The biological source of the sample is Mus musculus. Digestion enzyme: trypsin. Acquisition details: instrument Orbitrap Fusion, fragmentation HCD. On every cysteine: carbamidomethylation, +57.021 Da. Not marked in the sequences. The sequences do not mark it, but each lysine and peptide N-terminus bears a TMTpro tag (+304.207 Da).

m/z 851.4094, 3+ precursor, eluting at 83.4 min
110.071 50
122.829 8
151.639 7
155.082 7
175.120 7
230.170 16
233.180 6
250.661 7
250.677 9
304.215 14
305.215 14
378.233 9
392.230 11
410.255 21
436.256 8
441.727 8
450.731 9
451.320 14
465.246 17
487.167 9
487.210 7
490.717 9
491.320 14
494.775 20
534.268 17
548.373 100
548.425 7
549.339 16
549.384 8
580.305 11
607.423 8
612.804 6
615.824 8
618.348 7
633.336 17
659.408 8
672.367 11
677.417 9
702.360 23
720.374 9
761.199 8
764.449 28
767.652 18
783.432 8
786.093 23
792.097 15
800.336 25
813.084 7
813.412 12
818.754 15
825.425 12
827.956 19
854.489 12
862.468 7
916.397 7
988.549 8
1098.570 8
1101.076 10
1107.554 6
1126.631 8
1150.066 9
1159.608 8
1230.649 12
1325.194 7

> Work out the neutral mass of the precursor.
2551.206 Da, found by subtracting 1.00728 from the m/z and multiplying the difference by 3.

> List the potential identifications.
CS[+79.9663]VS[+79.9663]PTLLAGNHSSEPK
Match confidence: 95%

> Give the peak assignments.
451.320 -> y1, 548.373 -> y2, 677.417 -> y3, 764.449 -> y4, 988.549 -> y6, 494.775 -> y6++, 1159.608 -> y8, 580.305 -> y8++, 1230.649 -> y9, 615.824 -> y9++, 672.367 -> y10++, 827.956 -> y13++, 465.246 -> b1, 659.408 -> y3-H2O, 862.468 -> y14-H3PO4++, 534.268 -> b2-H3PO4, 633.336 -> b3-H3PO4, 800.336 -> b4-H3PO4, 818.754 -> precursor-H3PO4+++, 110.071 -> imm. H, 305.215 -> whole tag

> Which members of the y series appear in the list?
y1, y2, y3, y4, y6, y8, y9, y10 and y13.